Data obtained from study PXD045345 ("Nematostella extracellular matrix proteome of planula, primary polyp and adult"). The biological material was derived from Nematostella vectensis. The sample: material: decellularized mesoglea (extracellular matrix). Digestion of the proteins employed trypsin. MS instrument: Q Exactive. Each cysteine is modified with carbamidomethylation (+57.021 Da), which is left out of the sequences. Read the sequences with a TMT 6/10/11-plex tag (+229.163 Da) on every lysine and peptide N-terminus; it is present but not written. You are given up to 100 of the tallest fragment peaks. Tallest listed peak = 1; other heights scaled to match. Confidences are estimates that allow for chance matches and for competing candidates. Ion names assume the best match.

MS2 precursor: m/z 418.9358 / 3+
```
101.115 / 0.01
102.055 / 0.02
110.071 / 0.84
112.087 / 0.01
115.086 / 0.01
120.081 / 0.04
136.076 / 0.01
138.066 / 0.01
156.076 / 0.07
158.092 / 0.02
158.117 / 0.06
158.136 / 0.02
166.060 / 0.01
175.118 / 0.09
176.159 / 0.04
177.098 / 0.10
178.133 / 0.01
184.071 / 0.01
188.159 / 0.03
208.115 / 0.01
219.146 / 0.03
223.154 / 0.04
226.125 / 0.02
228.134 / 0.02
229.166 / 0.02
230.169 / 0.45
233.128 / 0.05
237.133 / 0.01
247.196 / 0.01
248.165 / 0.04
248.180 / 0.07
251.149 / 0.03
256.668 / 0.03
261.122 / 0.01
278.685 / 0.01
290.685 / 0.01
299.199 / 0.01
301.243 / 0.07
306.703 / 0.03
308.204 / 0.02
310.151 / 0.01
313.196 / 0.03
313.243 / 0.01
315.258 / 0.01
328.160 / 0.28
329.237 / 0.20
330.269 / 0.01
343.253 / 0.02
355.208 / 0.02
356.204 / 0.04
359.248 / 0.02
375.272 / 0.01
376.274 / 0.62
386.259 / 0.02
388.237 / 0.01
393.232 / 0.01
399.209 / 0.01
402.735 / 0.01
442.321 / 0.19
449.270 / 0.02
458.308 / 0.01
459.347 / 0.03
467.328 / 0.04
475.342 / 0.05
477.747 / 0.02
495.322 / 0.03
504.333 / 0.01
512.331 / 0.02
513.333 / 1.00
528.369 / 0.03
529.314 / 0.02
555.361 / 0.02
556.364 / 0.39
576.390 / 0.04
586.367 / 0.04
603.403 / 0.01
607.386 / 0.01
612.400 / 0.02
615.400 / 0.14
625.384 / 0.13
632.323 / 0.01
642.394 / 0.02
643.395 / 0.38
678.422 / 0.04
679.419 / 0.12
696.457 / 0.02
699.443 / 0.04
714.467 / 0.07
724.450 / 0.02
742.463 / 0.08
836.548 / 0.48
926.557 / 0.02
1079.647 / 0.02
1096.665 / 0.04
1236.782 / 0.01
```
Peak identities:
376.274	y1
513.333	y2
612.400	y3
306.703	y3(2+)
926.557	y6
329.237	b1
442.321	b2
556.364	b3
643.395	b4
742.463	b5
359.248	y1-NH3
495.322	y2-H2O
625.384	b4-H2O
724.450	b5-H2O
301.243	a1
528.369	a3
615.400	a4
714.467	a5
228.134	internal-LN
237.133	internal-VH
110.071	imm. H
230.169	whole tag
Candidate: VLNSVHK (confident)
Modifications: only the fixed ones
Elemental formula: C51[13C]8H101N13[15N]2O14
Calculated monoisotopic mass: 1253.7862 Da
Share of listed intensity explained: 64%
Bonds covered: 6 of 6
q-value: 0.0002
Organism: Nematostella vectensis
Observed mass: 1253.786 Da